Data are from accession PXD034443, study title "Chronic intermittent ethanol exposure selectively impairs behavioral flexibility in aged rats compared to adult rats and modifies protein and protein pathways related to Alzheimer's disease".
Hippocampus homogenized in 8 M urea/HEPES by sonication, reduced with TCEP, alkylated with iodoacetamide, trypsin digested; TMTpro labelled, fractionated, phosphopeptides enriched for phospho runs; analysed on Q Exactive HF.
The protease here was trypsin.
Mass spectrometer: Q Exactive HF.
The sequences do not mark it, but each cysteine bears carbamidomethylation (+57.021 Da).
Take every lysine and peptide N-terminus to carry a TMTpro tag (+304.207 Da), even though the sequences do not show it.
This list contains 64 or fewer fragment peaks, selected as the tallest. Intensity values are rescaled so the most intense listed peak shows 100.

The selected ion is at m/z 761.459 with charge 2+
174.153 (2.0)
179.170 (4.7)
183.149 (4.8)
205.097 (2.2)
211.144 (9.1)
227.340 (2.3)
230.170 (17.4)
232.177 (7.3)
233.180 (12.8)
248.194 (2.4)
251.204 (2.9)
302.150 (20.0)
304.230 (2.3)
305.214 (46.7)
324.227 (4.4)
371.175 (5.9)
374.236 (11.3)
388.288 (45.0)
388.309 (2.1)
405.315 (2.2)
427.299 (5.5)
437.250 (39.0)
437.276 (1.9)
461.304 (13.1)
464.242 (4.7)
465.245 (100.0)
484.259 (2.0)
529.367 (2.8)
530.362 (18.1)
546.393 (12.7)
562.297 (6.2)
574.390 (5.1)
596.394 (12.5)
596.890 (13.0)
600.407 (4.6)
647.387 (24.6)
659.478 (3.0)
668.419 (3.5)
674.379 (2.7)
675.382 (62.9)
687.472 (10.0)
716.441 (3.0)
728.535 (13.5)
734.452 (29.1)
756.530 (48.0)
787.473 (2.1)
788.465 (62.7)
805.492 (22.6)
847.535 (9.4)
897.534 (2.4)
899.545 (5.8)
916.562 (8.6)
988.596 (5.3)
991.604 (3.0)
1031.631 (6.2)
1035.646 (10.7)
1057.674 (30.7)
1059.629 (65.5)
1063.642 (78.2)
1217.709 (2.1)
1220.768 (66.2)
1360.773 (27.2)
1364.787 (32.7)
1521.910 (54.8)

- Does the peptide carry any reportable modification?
  No, none to report.

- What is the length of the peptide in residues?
  It contains 7 residues.

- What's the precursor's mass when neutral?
  In daltons, 1520.903, from (m/z − 1.00728) × 2.

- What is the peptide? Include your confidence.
  - CPLLKPW, 0.98

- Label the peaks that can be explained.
  205.097  y1
302.150  y2
734.452  y3
847.535  y4
1057.674  y6
465.245  b1
562.297  b2
675.382  b3
788.465  b4
1220.768  b5
716.441  y3-H2O
437.250  a1
647.387  a3
1521.910  precursor
324.227  internal PLL
659.478  internal LLK
756.530  internal PLLK
305.214  cleaved tag

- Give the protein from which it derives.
  Fructose-bisphosphate aldolase A (Aldoa, P05065), residues 290 to 296 (not unique: other genes encoding it, 1).

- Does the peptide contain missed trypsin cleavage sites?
  Zero missed sites.